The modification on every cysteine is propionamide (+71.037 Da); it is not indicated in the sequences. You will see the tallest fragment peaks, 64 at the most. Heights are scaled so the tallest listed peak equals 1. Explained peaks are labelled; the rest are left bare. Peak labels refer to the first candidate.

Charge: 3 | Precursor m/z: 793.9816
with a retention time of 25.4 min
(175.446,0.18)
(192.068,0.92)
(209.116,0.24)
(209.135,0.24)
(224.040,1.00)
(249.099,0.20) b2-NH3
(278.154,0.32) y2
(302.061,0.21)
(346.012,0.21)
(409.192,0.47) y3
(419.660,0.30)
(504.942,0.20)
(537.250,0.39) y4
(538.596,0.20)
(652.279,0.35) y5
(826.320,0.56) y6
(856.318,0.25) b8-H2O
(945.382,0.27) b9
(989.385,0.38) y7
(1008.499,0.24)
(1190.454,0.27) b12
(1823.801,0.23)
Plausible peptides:
* QHMDSSTSAASSSNYCN(+0.98)QMMK: fair
* QHMDSSTSAASSSNYCNQ(+0.98)MMK: speculative
The site of the modification is ambiguous.
Organism: Bos taurus
Observed mass: 2378.923 Da

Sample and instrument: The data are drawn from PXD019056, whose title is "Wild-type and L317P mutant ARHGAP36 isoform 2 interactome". Material from Mus musculus was analysed. Recorded for this sample: strain: NIH-3T3; material: fibroblast cells; treatment: retroviral transduction of ARHGAP36-LAP; time: 24 hours after transduction; medium: DMEM with 10% calf serum; extract: LAP tandem affinity purification (anti-GFP and S-protein beads), on-bead digest. Cleavage enzyme: trypsin.